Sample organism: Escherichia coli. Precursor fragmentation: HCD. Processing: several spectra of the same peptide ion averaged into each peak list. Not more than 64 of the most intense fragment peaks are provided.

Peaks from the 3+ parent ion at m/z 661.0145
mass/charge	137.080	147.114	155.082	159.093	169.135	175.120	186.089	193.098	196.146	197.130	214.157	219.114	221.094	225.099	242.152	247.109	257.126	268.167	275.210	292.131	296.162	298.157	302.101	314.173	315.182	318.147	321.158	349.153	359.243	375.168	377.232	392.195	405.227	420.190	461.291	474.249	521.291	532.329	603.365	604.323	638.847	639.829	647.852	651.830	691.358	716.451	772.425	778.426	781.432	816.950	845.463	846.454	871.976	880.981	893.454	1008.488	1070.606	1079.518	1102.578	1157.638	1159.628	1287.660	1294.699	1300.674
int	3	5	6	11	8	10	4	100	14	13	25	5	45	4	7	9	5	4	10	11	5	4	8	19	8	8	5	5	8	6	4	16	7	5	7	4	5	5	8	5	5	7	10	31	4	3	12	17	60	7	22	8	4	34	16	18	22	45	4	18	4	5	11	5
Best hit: GYAGAPGIHSPEQIAAWKK
Posterior probability: 99%
Alternatives: nothing close
Modifications: none | Calculated monoisotopic mass: 1980.0217 Da | Bond coverage: 14 of 18 | Source protein: N-ethylmaleimide reductase (nemA, P77258) | Protein positions: 68-86 | Residues the ladder does not order: G1-Y2, P6-I8, E12-Q13
Peak identities: 193.098 [a2], 781.432 [y14²⁺], 221.094 [b2], 880.981 [y17²⁺], 214.157 [int(QI-CO)], 845.463 [y16²⁺], 1070.606 [y9], 1157.638 [y10], 1008.488 [b11], 392.195 [a5], 772.425 [y14-H2O²⁺], 1294.699 [y11], 159.093 [W immonium], 292.131 [b3], 647.852 [y11²⁺], 275.210 [y2], 315.182 [int(WK)], 603.365 [y5], 461.291 [y3], 242.152 [int(QI)], 405.227 [int(PGIH)], 816.950 [y15²⁺], 155.082 [int(PG)], 532.329 [y4], 420.190 [b5], 147.114 [y1], 349.153 [b4], 321.158 [a4], 638.847 [y11-H2O²⁺], 225.099 [int(HS)], 268.167 [int(PGI)], 871.976 [y17-H2O²⁺], 716.451 [y6]